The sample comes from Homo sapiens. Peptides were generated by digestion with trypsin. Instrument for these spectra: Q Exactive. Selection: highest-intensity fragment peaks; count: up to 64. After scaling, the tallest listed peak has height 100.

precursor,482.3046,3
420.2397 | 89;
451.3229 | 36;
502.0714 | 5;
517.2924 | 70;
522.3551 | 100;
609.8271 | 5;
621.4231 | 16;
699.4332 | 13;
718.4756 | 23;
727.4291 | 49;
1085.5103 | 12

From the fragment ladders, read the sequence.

For the precursor at m/z 482.3046 in charge state 3+, the neutral mass is 1443.892 Da.

The y series goes from the C-terminus, and its starting value is water plus a proton (19.018):
y1 451.3229: +432.3051 = K(+304.21)
y2 522.3551: +71.0322 = A
y3 621.4231: +99.0680 = V
y4 718.4756: +97.0525 = P
MH+ exceeds the last y ion by 726.42, corresponding to a gap that this step does not resolve

The b ladder begins at 1.007 (a proton) and is read from the N-terminus:
b1 420.2397: +419.2324 = D with the terminal +304.21
b2 517.2924: +97.0527 = P
b4 727.4291: +210.1367 = a gap that could be L/I + P

That gives [TMTpro]-DP[210.1367]PVAK[TMTpro]; these steps do not settle the rest.

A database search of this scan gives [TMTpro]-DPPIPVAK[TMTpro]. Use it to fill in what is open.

210.1367 Da is PI, whose residues add up to 210.137.
Calculated mass 1443.895 Da; observed 1443.892 Da.

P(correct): 0.99
Assignments:
y1 451.3229
y2 522.3551
y3 621.4231
y4 718.4756
b1 420.2397
b2 517.2924
b4 727.4291
a4 699.4332